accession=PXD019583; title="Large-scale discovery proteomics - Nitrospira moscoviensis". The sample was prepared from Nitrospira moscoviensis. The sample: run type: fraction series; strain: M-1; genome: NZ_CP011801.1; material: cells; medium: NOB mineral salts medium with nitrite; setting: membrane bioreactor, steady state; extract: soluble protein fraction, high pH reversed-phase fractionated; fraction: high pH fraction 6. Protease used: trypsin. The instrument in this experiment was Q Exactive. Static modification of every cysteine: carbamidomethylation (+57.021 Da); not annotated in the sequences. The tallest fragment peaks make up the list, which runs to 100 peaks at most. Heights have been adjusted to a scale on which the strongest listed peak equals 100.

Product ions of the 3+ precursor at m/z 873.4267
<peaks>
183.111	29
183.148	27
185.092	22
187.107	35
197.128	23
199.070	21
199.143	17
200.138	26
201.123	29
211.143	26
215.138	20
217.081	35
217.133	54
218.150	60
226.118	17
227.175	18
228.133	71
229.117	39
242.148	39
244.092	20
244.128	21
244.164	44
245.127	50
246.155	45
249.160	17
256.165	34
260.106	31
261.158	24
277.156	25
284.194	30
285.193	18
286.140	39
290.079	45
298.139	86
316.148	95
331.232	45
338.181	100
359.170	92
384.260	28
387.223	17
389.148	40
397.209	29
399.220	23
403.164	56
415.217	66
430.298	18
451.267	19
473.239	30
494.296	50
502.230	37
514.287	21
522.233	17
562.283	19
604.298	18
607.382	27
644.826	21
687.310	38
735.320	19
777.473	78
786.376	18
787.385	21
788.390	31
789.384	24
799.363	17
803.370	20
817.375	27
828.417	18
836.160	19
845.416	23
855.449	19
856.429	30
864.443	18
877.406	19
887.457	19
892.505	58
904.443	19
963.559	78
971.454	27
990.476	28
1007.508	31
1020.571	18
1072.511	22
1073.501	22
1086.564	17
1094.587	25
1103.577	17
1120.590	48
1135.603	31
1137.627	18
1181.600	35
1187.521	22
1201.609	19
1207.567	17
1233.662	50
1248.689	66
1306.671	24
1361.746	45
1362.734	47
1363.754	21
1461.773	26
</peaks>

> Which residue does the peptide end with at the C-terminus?
Lysine, symbol K.

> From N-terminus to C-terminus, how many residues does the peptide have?
23 amino acid residues.

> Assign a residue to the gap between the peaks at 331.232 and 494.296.
Spacing 163.064 -> tyrosine (Y), residue mass 163.063.

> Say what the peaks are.
316.148 = b3, 359.170 = internal PFN, 298.139 = b3-H2O, 777.473 = y7, 963.559 = y9, 415.217 = b4, 218.150 = y2, 892.505 = y8, 403.164 = internal CEL, 494.296 = y4, 331.232 = y3, 389.148 = internal VCE, 286.140 = internal DGL, 502.230 = internal VCEL, 187.107 = b2, 284.194 = internal GLL, 201.123 = y2-NH3, 397.209 = b4-H2O, 607.382 = y5, 200.138 = y2-H2O, 1094.587 = y10, 399.220 = internal DGLL, 514.287 = b5, 244.092 = internal ADG, 803.370 = b7, 522.233 = internal PFNY, 387.223 = a4

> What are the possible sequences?
- VSEVVCELPFNYSMADGLLYIAK, 99%

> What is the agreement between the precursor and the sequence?
-8.6 ppm, based on a calculated m/z of 873.4342.

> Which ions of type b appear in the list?
b2, b3, b4, b5 and b7.

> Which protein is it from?
Uncharacterized protein (NITMOv2_3622, A0A0K2GGQ1), residues 557 to 579.